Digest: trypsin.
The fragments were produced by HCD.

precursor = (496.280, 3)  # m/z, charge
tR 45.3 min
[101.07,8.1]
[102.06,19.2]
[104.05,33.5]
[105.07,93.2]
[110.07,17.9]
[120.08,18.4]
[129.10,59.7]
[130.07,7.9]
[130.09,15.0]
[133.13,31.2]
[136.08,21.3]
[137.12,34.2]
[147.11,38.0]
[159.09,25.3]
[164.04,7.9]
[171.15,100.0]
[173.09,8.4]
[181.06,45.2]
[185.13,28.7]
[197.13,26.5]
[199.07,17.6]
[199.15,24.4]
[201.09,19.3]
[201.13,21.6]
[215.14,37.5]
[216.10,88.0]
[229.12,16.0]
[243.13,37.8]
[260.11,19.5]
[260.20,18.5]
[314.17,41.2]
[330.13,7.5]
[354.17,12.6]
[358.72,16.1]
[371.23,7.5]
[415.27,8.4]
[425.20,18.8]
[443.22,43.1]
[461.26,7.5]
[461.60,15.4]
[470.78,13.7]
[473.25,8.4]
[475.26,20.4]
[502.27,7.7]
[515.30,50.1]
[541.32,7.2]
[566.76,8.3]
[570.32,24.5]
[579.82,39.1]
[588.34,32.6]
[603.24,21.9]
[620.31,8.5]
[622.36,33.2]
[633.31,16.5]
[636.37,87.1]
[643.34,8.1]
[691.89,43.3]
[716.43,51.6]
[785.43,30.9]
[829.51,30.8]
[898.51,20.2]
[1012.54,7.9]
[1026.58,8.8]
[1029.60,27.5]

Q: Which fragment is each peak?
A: 147.11 y1 | 260.20 y2 | 588.34 y5 | 716.43 y6 | 358.72 y6++ | 829.51 y7 | 415.27 y7++ | 1029.60 y9 | 515.30 y9++ | 579.82 y10++ | 636.37 y11++ | 216.10 b2 | 129.10 y1-H2O | 130.09 y1-NH3 | 371.23 y3-NH3 | 570.32 y5-H2O | 470.78 y8-H2O++ | 691.89 y12-NH3++ | 199.07 b2-NH3 | 314.17 internal-LEA | 330.13 internal-EAE | 443.22 internal-LEAE | 101.07 immonium Q | 102.06 immonium E

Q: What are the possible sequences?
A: SQLEAEIKEAQLK
Match probability: 99%

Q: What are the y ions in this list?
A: y1, y2, y5, y6, y7, y9, y10 and y11.

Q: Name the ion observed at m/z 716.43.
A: m/z 716.43 is y6: the last 6 residues (KEAQLK), charge 1+.

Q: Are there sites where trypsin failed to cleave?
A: missed=1; after K8.